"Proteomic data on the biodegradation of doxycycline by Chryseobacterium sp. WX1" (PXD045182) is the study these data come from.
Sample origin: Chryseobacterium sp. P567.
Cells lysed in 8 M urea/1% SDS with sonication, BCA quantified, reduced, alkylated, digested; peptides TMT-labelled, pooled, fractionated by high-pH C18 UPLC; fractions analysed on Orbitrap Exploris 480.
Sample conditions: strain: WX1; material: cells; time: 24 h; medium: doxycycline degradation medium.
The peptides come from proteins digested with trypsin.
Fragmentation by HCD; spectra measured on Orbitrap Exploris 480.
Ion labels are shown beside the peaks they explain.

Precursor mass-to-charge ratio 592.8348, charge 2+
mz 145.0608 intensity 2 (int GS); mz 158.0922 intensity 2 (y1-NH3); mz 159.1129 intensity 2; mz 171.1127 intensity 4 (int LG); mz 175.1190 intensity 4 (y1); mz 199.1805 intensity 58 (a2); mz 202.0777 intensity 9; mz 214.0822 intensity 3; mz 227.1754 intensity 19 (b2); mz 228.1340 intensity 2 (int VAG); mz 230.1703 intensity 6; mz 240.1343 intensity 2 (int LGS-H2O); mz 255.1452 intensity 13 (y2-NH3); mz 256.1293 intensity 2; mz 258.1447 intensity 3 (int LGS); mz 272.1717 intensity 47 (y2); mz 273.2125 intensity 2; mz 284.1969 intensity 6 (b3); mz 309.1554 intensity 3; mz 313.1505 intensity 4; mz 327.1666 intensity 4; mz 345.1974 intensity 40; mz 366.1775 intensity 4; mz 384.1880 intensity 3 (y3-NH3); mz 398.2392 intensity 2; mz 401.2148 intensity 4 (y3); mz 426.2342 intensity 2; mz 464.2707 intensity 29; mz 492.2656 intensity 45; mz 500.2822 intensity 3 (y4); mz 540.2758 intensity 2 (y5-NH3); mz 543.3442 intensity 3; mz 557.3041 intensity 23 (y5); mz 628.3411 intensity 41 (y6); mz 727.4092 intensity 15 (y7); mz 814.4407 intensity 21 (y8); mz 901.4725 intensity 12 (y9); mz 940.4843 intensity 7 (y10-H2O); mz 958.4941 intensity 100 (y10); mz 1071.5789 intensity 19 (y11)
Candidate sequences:
  ILGSSVAGVEPR	99%
Mods: none
Chemical formula: C51H89N15O17
Calculated mass: 1183.6561 Da
Precursor mass error: -0.9 ppm
Intensity explained: 72%
Order not shown by the fragments: none